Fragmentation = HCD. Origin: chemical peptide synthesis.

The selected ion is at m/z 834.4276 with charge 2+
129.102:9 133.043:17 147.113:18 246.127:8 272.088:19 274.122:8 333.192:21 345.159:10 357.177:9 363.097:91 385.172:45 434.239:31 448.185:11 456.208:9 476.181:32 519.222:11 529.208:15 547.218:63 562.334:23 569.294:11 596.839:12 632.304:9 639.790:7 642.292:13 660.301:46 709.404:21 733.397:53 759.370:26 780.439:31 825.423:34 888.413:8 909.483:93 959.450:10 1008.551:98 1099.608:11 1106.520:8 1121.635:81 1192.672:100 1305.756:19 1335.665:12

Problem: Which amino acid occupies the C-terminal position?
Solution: Lysine (K)

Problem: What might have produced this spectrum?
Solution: SDC(+57.02)IALVEAFKTWK [0.99]

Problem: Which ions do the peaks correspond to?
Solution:
- y1-18, 129.102
- imm. C(cam), 133.043
- y1, 147.113
- int C(+57.02)I-28, 246.127
- int C(+57.02)I, 274.122
- y2, 333.192
- int C(+57.02)IA, 345.159
- b3, 363.097
- y3, 434.239
- a4, 448.185
- b4, 476.181
- a5, 519.222
- b5-18, 529.208
- b5, 547.218
- y4, 562.334
- y10^2, 596.839
- a6, 632.304
- b6-18, 642.292
- b6, 660.301
- y5, 709.404
- y12^2, 733.397
- b7, 759.370
- y6, 780.439
- precursor-18^2, 825.423
- b8, 888.413
- y7, 909.483
- b9, 959.450
- y8, 1008.551
- b10, 1106.520
- y9, 1121.635
- y10, 1192.672
- y11, 1305.756
- b12, 1335.665

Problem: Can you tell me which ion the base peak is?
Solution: m/z: 1192.672 | Ion: y10 | Description: the last 10 residues (ALVEAFKTWK), charge 1+